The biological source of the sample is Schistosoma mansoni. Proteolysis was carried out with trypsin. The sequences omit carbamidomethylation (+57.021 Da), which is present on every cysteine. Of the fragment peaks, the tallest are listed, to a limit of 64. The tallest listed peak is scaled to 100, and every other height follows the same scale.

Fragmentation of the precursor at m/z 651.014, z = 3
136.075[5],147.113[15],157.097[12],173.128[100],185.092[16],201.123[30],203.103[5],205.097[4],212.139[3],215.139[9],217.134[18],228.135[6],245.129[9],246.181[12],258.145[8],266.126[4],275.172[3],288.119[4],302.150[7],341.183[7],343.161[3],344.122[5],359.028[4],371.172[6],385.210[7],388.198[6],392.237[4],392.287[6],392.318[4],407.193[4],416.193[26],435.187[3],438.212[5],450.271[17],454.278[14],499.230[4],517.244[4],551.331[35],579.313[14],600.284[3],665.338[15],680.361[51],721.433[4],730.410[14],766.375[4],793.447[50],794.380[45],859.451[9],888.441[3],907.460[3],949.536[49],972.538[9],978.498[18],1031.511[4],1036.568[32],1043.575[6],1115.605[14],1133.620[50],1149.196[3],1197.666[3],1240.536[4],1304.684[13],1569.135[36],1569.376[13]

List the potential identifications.
* TVTTPFGNPSGVLTEGFVK (99%)

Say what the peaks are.
y1 147.113
y2 246.181
y4 450.271
y5 579.313
y6 680.361
y7 793.447
y9 949.536
y10 1036.568
y11 1133.620
y13 1304.684
b2 201.123
y11-H2O 1115.605
b4-H2O 385.210
a2 173.128
internal-GV 157.097
internal-PS 185.092
internal-TT 203.103
internal-FG 205.097
internal-LT 215.139
internal-PF-CO 217.134
internal-PF 245.129
internal-TEG 288.119
internal-PFG 302.150
internal-PSGV 341.183
internal-PFGN 416.193
internal-TEGF 435.187
Probably mixed in: HQTALNELALEVENLQK/3 at m/z 650.68, with b2 266.126, y2 275.172, b4 438.212, b6 665.338, y6 730.410, b7 794.380, y7 859.451, b8 907.460, y8 972.538, b9 978.498, y9 1043.575